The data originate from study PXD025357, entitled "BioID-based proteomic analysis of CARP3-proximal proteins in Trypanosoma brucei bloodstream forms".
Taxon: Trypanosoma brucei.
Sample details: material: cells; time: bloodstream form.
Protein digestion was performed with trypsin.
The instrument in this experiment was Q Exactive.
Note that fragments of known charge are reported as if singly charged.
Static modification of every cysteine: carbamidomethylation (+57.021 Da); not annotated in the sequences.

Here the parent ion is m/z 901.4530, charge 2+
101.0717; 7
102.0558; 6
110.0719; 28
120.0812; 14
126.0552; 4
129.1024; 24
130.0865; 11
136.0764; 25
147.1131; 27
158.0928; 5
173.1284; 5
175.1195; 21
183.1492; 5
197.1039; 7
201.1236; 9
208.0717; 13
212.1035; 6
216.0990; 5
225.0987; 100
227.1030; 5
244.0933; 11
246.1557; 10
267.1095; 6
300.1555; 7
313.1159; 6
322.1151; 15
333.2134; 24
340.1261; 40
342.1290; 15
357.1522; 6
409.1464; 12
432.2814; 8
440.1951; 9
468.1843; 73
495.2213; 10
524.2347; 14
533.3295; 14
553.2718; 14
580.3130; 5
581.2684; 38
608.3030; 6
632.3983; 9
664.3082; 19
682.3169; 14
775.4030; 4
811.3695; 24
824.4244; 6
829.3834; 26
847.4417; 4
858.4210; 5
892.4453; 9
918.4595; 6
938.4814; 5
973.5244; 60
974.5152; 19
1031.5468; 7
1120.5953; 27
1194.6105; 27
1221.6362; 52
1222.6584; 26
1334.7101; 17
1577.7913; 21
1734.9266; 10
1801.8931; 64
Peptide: SHDQITFPEDVTVSVK - high
Elemental formula: C79H124N20O28; Monoisotopic mass: 1800.8894 Da; Share of listed intensity explained: 73%; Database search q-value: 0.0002; Observed mass: 1800.891 Da
Identified fragments:
m/z 101.0717: imm(Q)
m/z 102.0558: imm(E)
m/z 110.0719: imm(H)
m/z 120.0812: imm(F)
m/z 129.1024: y1-H2O
m/z 130.0865: y1-NH3
m/z 147.1131: y1
m/z 173.1284: int. VT-CO
m/z 197.1039: a2
m/z 201.1236: int. VT
m/z 216.0990: int. DQ-CO
m/z 225.0987: b2
m/z 227.1030: int. PE
m/z 244.0933: int. DQ
m/z 322.1151: b3-H2O
m/z 333.2134: y3
m/z 340.1261: b3
m/z 342.1290: int. PED
m/z 432.2814: y4
m/z 468.1843: b4
m/z 533.3295: y5
m/z 553.2718: a5
m/z 581.2684: b5
m/z 632.3983: y6
m/z 664.3082: b6-H2O
m/z 682.3169: b6
m/z 811.3695: b7-H2O
m/z 829.3834: b7
m/z 892.4453: precursor-H2O^2
m/z 973.5244: y9
m/z 1120.5953: y10
m/z 1221.6362: y11
m/z 1334.7101: y12
m/z 1801.8931: precursor